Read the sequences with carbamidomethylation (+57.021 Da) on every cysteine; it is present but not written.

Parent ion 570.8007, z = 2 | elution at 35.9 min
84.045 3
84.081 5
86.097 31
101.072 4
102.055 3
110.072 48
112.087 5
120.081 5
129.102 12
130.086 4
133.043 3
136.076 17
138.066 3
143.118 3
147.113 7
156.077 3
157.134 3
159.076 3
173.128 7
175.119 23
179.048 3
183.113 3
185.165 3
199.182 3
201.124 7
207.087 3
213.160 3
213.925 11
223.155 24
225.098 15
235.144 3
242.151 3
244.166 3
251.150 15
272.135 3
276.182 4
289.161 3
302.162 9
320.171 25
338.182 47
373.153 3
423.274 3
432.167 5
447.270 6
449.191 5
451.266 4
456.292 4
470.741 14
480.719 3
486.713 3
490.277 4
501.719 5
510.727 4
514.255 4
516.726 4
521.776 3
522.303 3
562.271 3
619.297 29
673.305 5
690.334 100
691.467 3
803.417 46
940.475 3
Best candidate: LSHIAGLCNR - firm
Error: -0.1 ppm
Explained intensity: 75%
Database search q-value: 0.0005
Specificity: one end was not made by the enzyme
Residues the ladder does not order: none
Matched peaks: L/I immonium 86.097, H immonium 110.072, R-NH3 immonium 112.087, C(cam) immonium 133.043, a2 173.128, y1 175.119, b2-H2O 183.113, b2 201.124, int SH-H2O 207.087, int HI-CO 223.155, int SH 225.098, int IAG 242.151, int HI 251.150, y2-NH3 272.135, y2 289.161, b3-H2O 320.171, b3 338.182, a4 423.274, y3-NH3 432.167, y3 449.191, b4 451.266, y8++ 470.741, y9++ 514.255, b5 522.303, y4 562.271, y5 619.297, y6-NH3 673.305, y6 690.334, y7 803.417, y8 940.475

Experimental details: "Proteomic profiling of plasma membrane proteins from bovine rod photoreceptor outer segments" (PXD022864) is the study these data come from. Species listed for the study: Bos taurus and Mus musculus. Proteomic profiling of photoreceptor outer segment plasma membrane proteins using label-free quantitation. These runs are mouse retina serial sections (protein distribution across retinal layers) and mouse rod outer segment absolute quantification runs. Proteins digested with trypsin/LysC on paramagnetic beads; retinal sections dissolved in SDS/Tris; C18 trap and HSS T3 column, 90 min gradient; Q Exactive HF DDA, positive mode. Conditions of this sample: material: retina serial section; section number: 4. For digestion, trypsin was used. Note that the data were acquired on Q Exactive HF with HCD fragmentation.